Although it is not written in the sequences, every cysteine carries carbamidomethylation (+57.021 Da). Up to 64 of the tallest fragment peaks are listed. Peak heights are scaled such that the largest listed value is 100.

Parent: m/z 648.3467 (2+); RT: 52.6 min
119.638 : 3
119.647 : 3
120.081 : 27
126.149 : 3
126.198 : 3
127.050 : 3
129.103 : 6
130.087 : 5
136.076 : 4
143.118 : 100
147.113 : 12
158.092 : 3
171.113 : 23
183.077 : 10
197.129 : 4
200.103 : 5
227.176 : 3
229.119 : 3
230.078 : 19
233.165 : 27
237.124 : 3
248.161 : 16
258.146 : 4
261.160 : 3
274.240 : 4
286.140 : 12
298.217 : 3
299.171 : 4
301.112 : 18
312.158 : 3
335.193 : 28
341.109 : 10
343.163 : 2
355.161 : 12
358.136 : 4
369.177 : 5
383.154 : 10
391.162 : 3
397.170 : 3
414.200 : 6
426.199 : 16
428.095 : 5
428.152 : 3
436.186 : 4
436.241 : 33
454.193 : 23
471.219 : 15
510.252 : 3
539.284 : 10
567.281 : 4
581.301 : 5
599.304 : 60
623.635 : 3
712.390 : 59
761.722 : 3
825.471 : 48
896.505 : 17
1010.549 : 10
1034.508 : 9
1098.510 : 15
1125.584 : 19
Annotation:
- 147.113: y1 +K
- 248.161: y2 +T
- 335.193: y3 +S
- 436.241: y4 +T
- 599.304: y5 +Y
- 712.390: y6 +I
- 825.471: y7 +L
- 896.505: y8 +A
- 1010.549: y9 +N
- 1125.584: y10 +D
- 171.113: b2 +GL
- 286.140: b3 +D
- 471.219: b5 +NA
- 129.103: y1-H2O
- 130.087: y1-NH3
- 383.154: b4-NH3
- 454.193: b5-NH3
- 567.281: b6-NH3
- 143.118: a2
- 258.146: a3
- 227.176: int. LI
- 229.119: int. LD
- 230.078: int. DN
- 299.171: int. NAL
- 301.112: int. DNA
- 343.163: int. LDN
- 414.200: int. LDNA
- 136.076: imm. Y
Plausible peptides: {"GLDNALIYTSTK": 0.99}
Elemental formula: C57H94N14O20 | Precursor error: +1.5 ppm | Matched intensity: 72% | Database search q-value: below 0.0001 | Stretches of unproven order: G1-L2

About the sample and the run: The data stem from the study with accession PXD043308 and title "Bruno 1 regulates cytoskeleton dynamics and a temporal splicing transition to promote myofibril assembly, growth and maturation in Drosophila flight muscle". Species of origin: Drosophila melanogaster. The study examines how the CELF family RNA-binding protein Bruno 1 (Bru1) controls myofibril assembly, growth and maturation and a developmental splicing transition in Drosophila indirect flight muscle. Whole-proteome label-free mass spectrometry compared control (w1118) and bru1 mutant (bru1M2) flight muscle at 72 h after puparium formation and in 1-day adults, with 4 biological replicates per genotype, alongside mRNA-Seq. Sample details: material: flight muscle. Proteins were digested with trypsin. The spectra come from Q Exactive HF, and fragmentation was by HCD.